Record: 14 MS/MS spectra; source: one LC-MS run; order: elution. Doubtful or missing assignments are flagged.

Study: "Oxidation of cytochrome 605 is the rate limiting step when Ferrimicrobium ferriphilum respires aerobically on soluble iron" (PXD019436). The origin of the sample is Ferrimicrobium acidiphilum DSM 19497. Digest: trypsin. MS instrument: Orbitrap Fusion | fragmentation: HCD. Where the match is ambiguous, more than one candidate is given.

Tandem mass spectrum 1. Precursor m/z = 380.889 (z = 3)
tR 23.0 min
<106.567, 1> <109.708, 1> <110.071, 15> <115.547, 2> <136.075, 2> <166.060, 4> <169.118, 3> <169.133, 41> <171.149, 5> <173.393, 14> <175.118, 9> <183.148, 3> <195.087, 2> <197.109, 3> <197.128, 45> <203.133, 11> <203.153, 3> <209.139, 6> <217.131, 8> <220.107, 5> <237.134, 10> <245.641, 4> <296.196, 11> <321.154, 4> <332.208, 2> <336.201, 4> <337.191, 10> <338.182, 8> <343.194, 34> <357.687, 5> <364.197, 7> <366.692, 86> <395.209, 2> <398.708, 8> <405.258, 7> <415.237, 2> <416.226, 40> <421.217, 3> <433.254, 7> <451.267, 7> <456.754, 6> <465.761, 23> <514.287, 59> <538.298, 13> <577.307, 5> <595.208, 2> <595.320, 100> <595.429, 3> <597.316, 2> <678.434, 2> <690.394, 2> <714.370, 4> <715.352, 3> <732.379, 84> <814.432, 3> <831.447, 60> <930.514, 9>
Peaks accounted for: y1 175.118 | y2 338.182 | y3 451.267 | y4 538.298 | y5 595.320 | y6 732.379 | y6^2 366.692 | y7 831.447 | y7^2 416.226 | y8 930.514 | y8^2 465.761 | y9^2 514.287 | y9^3 343.194 | b7 690.394 | y2-NH3 321.154 | y3-H2O 433.254 | y5-H2O 577.307 | y6-H2O 714.370 | y6-NH3 715.352 | y6-H2O^2 357.687 | y8-H2O^2 456.754 | a2 183.148 | int. PV-CO 169.133 | int. HG 195.087 | int. PV 197.128 | int. VH-CO 209.139 | int. VH 237.134 | int. PVV 296.196 | int. VVH 336.201 | imm H 110.071 | imm Y 136.075
Best candidate: IPVVHGSIYR (99%)

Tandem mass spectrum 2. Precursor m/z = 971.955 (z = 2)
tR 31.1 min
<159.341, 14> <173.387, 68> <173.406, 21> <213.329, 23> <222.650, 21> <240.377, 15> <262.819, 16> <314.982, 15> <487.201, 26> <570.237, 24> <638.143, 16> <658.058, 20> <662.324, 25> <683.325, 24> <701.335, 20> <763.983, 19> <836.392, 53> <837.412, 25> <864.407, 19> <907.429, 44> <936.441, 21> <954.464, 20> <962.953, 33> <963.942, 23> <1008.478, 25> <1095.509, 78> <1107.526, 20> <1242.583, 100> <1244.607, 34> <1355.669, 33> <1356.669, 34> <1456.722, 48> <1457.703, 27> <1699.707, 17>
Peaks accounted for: y7 662.324 | y9 836.392 | y10 907.429 | y11 1008.478 | y12 1095.509 | y13 1242.583 | y14 1355.669 | y15 1456.722 | y19^2 936.441 | b5 487.201 | b7 701.335 | b11 1107.526 | b6-H2O 570.237 | b7-H2O 683.325 | precursor-H2O^2 962.953 | y14 iso1 1356.669
Best candidate: APSC[+57.0215]ATLFSTASSGNMGVGK (90%)

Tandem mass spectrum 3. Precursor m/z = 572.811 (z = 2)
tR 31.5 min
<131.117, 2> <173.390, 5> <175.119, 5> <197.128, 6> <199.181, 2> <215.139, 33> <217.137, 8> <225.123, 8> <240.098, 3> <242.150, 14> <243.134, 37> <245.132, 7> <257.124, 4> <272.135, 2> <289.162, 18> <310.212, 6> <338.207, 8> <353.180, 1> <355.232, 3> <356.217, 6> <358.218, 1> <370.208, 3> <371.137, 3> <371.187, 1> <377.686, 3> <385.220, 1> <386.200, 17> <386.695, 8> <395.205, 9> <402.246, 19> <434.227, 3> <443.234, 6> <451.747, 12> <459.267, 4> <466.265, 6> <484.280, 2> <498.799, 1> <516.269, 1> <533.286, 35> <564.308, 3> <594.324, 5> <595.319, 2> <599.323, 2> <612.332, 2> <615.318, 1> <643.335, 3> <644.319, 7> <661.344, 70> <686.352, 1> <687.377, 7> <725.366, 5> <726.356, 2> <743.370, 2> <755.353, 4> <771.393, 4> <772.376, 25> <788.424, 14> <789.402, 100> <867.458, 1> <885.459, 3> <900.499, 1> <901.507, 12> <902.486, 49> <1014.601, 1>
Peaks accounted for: y1 175.119 | y2 289.162 | y3 402.246 | y4 533.286 | y5 661.344 | y6 789.402 | y6^2 395.205 | y7 902.486 | y7^2 451.747 | b2 243.134 | b3 356.217 | b4 484.280 | b5 612.332 | b6 743.370 | y2-NH3 272.135 | y3-NH3 385.220 | y5-NH3 644.319 | y6-NH3 772.376 | y6-NH3^2 386.695 | y7-NH3 885.459 | y7-NH3^2 443.234 | b2-H2O 225.123 | b3-H2O 338.207 | b4-H2O 466.265 | b5-H2O 594.324 | b6-H2O 725.366 | a2 215.139 | int. ML-CO 217.137 | int. IQ 242.150 | int. ML 245.132 | int. QQ 257.124 | int. LIQ 355.232 | int. IQQ 370.208
Best candidate: ELIQQMLNR (99%)

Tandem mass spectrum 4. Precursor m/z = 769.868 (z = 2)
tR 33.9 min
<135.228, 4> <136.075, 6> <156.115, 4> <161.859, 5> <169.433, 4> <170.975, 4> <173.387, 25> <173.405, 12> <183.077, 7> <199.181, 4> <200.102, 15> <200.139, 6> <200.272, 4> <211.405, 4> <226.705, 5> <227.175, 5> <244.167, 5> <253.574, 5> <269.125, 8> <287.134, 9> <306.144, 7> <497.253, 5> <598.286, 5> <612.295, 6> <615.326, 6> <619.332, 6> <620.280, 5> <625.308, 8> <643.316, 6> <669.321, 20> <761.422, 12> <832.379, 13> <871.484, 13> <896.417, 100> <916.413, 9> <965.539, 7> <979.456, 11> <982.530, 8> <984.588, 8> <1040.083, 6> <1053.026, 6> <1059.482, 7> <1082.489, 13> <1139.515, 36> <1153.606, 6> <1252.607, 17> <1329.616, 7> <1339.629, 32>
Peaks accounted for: y8 896.417 | y9 1082.489 | y10 1139.515 | y11 1252.607 | y12 1339.629 | b2 200.102 | b3 287.134 | b6 643.316 | b2-NH3 183.077 | b3-H2O 269.125 | b6-H2O 625.308 | a6 615.326 | int. AYA 306.144 | imm Y 136.075
Best candidate: AQSLGWPDAYAMTK (90%)

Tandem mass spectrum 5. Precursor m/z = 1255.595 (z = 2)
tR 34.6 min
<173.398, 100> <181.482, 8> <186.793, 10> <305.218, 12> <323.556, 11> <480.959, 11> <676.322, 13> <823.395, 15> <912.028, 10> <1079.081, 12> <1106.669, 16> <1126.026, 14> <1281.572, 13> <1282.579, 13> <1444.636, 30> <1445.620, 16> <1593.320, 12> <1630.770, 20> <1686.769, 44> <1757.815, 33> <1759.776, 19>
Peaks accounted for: y9 823.395 | y13 1281.572 | y14 1444.636 | y17 1686.769 | y18 1757.815 | y13 iso1 1282.579
Best candidate: IFTYDIAGGKYEEEAFAATGSGGR (60%)

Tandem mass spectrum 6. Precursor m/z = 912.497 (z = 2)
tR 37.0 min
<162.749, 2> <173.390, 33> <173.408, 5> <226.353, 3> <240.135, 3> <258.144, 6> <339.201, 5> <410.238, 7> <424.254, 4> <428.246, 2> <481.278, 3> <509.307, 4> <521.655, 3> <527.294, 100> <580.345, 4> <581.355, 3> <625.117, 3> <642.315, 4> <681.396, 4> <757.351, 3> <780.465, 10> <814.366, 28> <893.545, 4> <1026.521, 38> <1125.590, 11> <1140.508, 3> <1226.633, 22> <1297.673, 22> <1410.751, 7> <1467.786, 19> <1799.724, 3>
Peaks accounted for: y5 527.294 | y6 642.315 | y7 757.351 | y8 814.366 | y10 1026.521 | y11 1125.590 | y12 1226.633 | y13 1297.673 | y14 1410.751 | y15 1467.786 | b3 258.144 | b3-H2O 240.135 | b4-H2O 339.201 | b6-H2O 509.307 | b7-H2O 580.345 | b8-H2O 681.396 | b9-H2O 780.465 | b10-H2O 893.545
Best candidate: GVTVGLATVLVGDDPPSAR (99%)

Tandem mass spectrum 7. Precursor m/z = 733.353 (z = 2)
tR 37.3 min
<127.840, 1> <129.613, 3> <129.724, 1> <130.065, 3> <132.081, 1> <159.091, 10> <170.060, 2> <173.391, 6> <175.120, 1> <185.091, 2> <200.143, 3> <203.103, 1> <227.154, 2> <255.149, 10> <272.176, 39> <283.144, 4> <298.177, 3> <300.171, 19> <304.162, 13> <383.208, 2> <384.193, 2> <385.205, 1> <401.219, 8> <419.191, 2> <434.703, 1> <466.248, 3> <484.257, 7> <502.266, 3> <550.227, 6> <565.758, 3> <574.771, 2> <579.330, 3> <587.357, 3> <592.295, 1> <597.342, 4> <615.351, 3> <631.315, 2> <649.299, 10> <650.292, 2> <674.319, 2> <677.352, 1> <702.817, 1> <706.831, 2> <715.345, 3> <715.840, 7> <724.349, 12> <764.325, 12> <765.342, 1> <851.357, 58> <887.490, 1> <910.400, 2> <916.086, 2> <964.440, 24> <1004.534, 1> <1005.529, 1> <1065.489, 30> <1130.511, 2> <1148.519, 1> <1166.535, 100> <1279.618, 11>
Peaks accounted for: y1 175.120 | y2 304.162 | y3 419.191 | y4 550.227 | y5 649.299 | y6 764.325 | y7 851.357 | y8 964.440 | y9 1065.489 | y10 1166.535 | y11 1279.618 | b2 300.171 | b3 401.219 | b4 502.266 | b5 615.351 | y10-H2O 1148.519 | y10-H2O^2 574.771 | b3-H2O 383.208 | b4-H2O 484.257 | b5-H2O 597.342 | a2 272.176 | a5 587.357 | precursor-H2O^2 724.349 | int. TT-H2O 185.091 | int. TT 203.103 | imm W 159.091
Best candidate: WLTTISDVMDER (99%)

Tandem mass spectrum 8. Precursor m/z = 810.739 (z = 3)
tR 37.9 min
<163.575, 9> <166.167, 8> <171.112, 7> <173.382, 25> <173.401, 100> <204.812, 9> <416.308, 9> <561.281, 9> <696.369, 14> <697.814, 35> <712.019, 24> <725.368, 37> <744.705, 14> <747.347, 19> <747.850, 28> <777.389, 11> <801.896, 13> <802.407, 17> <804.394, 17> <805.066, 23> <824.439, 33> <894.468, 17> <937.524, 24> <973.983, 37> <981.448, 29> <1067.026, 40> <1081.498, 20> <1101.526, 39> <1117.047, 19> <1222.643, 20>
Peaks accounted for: y6 725.368 | y7 824.439 | y8 937.524 | y18^2 973.983 | y19^2 1067.026 | y20^3 744.705 | b13^2 697.814 | b14^2 747.347 | a2 171.112 | precursor-NH3^3 805.066 | b14^2 iso1 747.850
Best candidate: TPVWC[+57.0215]AIGHAADDVLVNEVAHR (90%)

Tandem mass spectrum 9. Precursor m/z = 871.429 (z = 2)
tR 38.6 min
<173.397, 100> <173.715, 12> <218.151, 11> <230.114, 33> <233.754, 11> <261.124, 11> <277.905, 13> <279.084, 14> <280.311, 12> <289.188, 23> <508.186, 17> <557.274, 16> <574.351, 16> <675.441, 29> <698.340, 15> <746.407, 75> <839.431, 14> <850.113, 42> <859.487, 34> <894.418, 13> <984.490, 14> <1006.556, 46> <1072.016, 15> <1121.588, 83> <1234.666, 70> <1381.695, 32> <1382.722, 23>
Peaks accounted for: y2 218.151 | y3 289.188 | y6 574.351 | y8 746.407 | y9 859.487 | y10 1006.556 | y11 1121.588 | y12 1234.666 | y13 1381.695 | b3 230.114 | b5 508.186 | b6-CH4SO 557.274 | precursor-CH4SO^2 839.431 | int. M[+15.9949]L 261.124 | int. MM[+15.9949] 279.084
Best candidate: SAAMM[+15.9949]LDFLGDTAIAAK (90%) or SAAM[+15.9949]MLDFLGDTAIAAK (5%)
Same sequence; the site is what is uncertain.

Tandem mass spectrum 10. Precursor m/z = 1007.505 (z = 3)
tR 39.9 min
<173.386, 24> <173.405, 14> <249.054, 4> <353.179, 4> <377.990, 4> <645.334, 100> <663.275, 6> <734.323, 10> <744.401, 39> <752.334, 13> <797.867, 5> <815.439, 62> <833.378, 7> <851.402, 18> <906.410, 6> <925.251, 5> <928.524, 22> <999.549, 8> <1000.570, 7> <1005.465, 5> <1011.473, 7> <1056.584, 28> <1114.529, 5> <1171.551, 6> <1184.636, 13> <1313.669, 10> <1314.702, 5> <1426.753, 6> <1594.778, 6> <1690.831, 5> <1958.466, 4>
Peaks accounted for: y6 645.334 | y7 744.401 | y8 815.439 | y9 928.524 | y10 999.549 | y11 1056.584 | y12 1184.636 | y13 1313.669 | y14 1426.753 | b7 752.334 | b8 851.402 | b6-H2O 663.275 | b7-H2O 734.323 | b8-H2O 833.378 | b10-H2O 1005.465 | b17-NH3 1690.831
Best candidate: TFVDSMAVTANGSELALEQGAIAVPASQSR (90%)

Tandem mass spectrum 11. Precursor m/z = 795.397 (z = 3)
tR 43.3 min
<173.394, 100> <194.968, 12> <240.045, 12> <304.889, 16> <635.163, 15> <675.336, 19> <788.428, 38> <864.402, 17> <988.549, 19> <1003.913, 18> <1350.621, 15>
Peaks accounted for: y6 675.336 | y7 788.428 | y9 988.549
Best candidate: NIGADSAGEYIAAYTVINDVTAR (60%)

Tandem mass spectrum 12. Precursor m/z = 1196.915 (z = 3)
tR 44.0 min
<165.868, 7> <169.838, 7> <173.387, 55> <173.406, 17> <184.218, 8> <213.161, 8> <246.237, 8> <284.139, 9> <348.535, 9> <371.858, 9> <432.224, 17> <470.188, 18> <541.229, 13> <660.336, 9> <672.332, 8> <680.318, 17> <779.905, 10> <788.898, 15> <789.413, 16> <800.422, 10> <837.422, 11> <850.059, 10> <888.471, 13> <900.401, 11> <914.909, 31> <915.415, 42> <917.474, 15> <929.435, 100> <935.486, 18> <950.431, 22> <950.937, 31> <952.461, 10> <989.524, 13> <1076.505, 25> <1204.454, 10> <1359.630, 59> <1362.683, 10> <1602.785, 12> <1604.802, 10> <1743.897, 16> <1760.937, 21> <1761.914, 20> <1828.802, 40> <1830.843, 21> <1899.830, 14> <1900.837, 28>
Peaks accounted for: y5 660.336 | y8 929.435 | y9 1076.505 | y11 1359.630 | y11^2 680.318 | y15 1828.802 | y15^2 914.909 | y16 1899.830 | y16^2 950.431 | b4 432.224 | b8 800.422 | b17 1760.937 | b17-NH3 1743.897 | int. PW 284.139 | int. PENE 470.188 | y15^2 iso1 915.415 | y16^2 iso1 950.937 | y16 iso1 1900.837
Best candidate: QVGFPATVSTPYINTIAPENEPWFPGDEQVER (90%)

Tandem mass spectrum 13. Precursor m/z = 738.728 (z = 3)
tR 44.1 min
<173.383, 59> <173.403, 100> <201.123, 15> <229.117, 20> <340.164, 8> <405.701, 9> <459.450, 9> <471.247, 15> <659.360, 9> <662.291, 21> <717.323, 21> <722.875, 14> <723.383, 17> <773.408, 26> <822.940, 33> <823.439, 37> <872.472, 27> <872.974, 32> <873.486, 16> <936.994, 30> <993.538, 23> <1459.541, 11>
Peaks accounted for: y13^2 722.875 | y14^2 773.408 | y15^2 822.940 | y16^2 872.472 | y17^2 936.994 | y18^2 993.538 | b2 229.117 | b4 471.247 | a2 201.123 | y13^2 iso1 723.383 | y15^2 iso1 823.439 | y16^2 iso1 872.974
Best candidate: DILEVVTGAGERLDEIM[+15.9949]LPK (90%)

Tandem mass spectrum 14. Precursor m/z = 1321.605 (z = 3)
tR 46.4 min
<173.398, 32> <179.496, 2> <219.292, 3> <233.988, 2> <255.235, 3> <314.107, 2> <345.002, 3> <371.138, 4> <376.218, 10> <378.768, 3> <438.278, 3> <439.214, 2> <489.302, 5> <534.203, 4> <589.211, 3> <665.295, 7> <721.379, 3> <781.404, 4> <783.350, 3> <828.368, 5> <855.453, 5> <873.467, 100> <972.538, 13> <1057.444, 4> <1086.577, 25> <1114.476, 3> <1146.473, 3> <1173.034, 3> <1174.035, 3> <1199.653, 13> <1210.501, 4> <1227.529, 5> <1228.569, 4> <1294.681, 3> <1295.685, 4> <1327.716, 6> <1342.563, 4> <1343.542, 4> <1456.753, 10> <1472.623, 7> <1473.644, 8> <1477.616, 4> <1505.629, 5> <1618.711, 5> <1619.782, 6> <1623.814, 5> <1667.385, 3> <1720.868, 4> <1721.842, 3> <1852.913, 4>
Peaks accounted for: y4 376.218 | y5 489.302 | y9 873.467 | y10 972.538 | y11 1086.577 | y12 1199.653 | y13 1327.716 | y14 1456.753 | y16 1720.868 | y21^2 1173.034 | b5 665.295 | b6 828.368 | b8 1057.444 | b10 1227.529 | b11 1342.563 | b12 1505.629 | b13 1618.711 | y9-H2O 855.453 | b3-H2O 371.138 | b4-H2O 534.203 | b10-NH3 1210.501
Best candidate: EMQYLYNDGIDYIFM[+15.9949]DSQTYEQLNVPESALGTAK (90%)